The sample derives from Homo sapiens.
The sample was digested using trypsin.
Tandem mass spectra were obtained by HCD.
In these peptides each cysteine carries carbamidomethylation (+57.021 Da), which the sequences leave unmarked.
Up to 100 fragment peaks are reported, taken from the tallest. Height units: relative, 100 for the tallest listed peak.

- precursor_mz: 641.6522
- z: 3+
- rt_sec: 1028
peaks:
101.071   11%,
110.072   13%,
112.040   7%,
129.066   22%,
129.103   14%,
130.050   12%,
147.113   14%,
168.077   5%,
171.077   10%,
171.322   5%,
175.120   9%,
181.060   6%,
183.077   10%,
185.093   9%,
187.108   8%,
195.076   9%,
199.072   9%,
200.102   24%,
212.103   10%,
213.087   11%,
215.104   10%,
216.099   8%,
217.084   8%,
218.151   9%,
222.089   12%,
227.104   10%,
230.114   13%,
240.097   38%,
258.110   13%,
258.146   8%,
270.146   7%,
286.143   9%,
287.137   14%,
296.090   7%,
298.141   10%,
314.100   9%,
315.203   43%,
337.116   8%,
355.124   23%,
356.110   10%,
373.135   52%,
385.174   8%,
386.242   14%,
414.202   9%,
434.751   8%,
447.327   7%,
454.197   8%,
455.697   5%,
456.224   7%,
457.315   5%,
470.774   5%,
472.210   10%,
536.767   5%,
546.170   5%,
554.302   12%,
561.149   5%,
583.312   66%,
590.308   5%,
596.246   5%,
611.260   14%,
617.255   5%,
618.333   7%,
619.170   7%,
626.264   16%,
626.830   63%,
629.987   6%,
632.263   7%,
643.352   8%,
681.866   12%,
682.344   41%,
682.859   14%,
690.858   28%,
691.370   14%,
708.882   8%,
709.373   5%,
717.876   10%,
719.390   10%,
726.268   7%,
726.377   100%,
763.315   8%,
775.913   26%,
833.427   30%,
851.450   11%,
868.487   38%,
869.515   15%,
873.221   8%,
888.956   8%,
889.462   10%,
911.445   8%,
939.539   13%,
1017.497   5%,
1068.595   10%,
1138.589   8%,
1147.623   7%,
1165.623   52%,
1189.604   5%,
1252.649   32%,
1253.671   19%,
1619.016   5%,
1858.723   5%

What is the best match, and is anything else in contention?
(ac)-NTDVAQSPEAPKQEAPAK [99%]

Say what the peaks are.
147.11 y1, 218.15 y2, 315.20 y3, 386.24 y4, 258.15 y5++, 643.35 y6, 868.49 y8, 434.75 y8++, 939.54 y9, 1165.62 y11, 583.31 y11++, 1252.65 y12, 626.83 y12++, 690.86 y13++, 726.38 y14++, 775.91 y15++, 833.43 y16++, 258.11 b2, 373.14 b3, 472.21 b4, 129.10 y1-H2O, 851.45 y8-NH3, 1147.62 y11-H2O, 681.87 y13-H2O++, 682.34 y13-NH3++, 717.88 y14-NH3++, 240.10 b2-H2O, 355.12 b3-H2O, 356.11 b3-NH3, 454.20 b4-H2O, 129.07 a1, 230.11 a2, 185.09 internal SP, 187.11 internal DV-CO, 199.07 internal TD-H2O, 200.10 internal AQ, 215.10 internal DV, 216.10 internal QS, 217.08 internal TD, 227.10 internal PE, 286.14 internal DVA, 287.14 internal AQS, 298.14 internal PEA, 385.17 internal SPEA, 414.20 internal DVAQ, 101.07 Q immonium

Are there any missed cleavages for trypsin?
n = 1; after K12.

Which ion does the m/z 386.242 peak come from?
The ion observed at m/z 386.242 is y4. It represents the last 4 residues (APAK), charge 1+.

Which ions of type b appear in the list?
b2, b3 and b4.

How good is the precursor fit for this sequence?
Using the theoretical m/z of 641.6533, one obtains an error of -1.7 ppm.